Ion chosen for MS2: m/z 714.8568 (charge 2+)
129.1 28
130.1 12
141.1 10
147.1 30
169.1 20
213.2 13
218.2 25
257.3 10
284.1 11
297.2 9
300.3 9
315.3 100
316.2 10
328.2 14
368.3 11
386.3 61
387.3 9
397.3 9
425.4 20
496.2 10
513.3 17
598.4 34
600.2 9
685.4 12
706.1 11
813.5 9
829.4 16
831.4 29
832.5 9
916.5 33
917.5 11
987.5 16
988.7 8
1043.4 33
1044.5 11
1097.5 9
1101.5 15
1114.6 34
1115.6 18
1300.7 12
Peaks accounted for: 129.1 y(1)-H2O; 147.1 y(1); 169.1 b(2)-NH3; 218.2 y(2); 257.3 b(3); 297.2 y(3)-H2O; 300.3 a(4); 315.3 y(3); 328.2 b(4); 368.3 y(4)-H2O; 386.3 y(4); 387.3 y(4) 13C; 425.4 b(5)-NH3; 496.2 b(6)-NH3; 513.3 b(6); 598.4 y(6); 685.4 y(7); 706.1 p-H2O²⁺; 813.5 b(10)-H2O; 829.4 y(9); 831.4 b(10); 832.5 b(10) 13C; 916.5 y(10); 917.5 y(10) 13C; 987.5 y(11); 988.7 y(11) 13C; 1043.4 b(12); 1044.5 b(12) 13C; 1097.5 b(13)-NH3; 1101.5 y(12); 1114.6 b(13); 1115.6 b(13) 13C; 1300.7 y(15)
Call: KGAANASGSSPDAPAK, almost certain
PTMs: none; Monoisotopic mass: 1427.7005 Da; Precursor mass error: -1.0 ppm; Share of listed intensity explained: 90%; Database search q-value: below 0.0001; From protein: Triple functional domain protein (TRIO, O75962); Residues: 2420-2435; Observed mass: 1427.699 Da; Order not shown by the fragments: G2-A3, G8-S9, P11-D12

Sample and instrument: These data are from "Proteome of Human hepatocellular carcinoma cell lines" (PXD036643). This one is from Homo sapiens. Enzyme used for proteolysis: trypsin. MS2 spectra: HCD, acquired on Q Exactive HF. Fragment m/z values are accurate only to about 0.5.